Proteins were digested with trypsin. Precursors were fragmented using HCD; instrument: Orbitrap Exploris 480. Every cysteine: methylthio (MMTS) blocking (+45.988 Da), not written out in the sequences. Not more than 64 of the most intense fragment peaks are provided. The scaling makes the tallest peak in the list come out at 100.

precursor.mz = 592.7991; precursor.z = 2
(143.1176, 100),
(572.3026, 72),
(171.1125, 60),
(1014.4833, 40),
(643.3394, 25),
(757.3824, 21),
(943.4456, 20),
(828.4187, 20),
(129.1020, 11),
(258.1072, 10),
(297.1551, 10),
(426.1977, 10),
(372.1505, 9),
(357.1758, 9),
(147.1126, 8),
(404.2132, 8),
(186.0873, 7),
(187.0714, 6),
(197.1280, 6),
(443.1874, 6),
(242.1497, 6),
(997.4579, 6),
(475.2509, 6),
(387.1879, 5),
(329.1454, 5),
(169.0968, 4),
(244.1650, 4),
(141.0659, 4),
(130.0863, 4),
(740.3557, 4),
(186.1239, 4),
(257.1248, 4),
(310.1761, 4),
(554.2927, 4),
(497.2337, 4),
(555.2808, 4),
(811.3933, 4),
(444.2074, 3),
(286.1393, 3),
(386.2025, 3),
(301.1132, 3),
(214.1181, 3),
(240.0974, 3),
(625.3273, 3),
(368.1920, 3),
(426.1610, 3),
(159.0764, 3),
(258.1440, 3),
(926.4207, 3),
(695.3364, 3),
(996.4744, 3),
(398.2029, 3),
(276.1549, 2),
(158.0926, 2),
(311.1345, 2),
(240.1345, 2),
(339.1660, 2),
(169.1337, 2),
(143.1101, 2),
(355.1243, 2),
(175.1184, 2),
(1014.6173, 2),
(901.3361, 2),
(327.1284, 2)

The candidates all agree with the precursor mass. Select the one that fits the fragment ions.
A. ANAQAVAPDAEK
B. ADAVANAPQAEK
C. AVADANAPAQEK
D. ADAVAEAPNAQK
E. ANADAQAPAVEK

The answer is C. Tally of matched b and y ions: 5 for A, 10 for B, 13 for C, 6 for D and 6 for E.

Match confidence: secure
What each peak is:
* 129.10 = y(1)-H2O
* 130.09 = y(1)-NH3
* 143.12 = a(2)
* 147.11 = y(1)
* 158.09 = internal AN-CO
* 159.08 = internal AD-CO
* 169.10 = internal AP
* 171.11 = b(2)
* 186.09 = internal AN
* 187.07 = internal AD
* 240.10 = internal QE-H2O
* 240.13 = internal APA
* 242.15 = b(3)
* 257.12 = internal ANA
* 258.11 = internal QE
* 258.14 = y(2)-H2O
* 276.15 = y(2)
* 286.14 = internal VAD
* 297.16 = internal PAQ
* 301.11 = internal DAN
* 311.13 = internal AQE-H2O
* 329.15 = internal AQE
* 339.17 = b(4)-H2O
* 357.18 = b(4)
* 368.19 = internal APAQ
* 372.15 = internal ADAN
* 386.20 = y(3)-H2O
* 387.19 = y(3)-NH3
* 404.21 = y(3)
* 426.20 = internal PAQE
* 475.25 = y(4)
* 554.29 = y(5)-H2O
* 555.28 = y(5)-NH3
* 572.30 = y(5)
* 625.33 = y(6)-H2O
* 643.34 = y(6)
* 740.36 = y(7)-NH3
* 757.38 = y(7)
* 811.39 = y(8)-NH3
* 828.42 = y(8)
* 926.42 = y(9)-NH3
* 943.45 = y(9)
* 996.47 = y(10)-H2O
* 997.46 = y(10)-NH3
* 1014.48 = y(10)